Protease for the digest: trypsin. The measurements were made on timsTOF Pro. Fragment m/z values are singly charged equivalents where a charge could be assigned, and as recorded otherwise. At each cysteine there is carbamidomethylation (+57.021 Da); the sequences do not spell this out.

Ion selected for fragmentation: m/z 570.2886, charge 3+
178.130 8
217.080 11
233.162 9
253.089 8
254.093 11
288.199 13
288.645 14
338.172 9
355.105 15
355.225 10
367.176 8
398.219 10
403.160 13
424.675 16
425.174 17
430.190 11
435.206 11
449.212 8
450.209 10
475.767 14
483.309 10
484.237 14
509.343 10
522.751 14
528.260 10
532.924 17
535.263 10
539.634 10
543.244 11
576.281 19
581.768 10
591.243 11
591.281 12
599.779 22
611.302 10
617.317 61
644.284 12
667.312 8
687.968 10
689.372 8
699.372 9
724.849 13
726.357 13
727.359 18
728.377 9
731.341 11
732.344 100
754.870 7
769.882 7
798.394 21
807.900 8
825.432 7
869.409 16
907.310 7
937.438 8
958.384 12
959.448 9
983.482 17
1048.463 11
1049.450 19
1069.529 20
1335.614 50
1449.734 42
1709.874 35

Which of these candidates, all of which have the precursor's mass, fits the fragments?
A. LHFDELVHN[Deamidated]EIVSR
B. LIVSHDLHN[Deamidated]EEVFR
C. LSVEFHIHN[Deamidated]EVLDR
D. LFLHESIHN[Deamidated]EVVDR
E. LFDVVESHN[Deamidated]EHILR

Answer: D
b and y ions that find a matching peak: 2 for A, 2 for B, 2 for C, 11 for D and 3 for E.

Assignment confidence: confident, 99%
Annotation: a2 (233.162); y7²⁺ (435.206); y9²⁺ (535.263); y10-NH3²⁺ (591.281); y10²⁺ (599.779); b10²⁺ (611.302); y5 (617.317); a6 (699.372); y12²⁺ (724.849); b6 (727.359); y6 (732.344); y13²⁺ (798.394); y7 (869.409); y9 (1069.529); y11 (1335.614)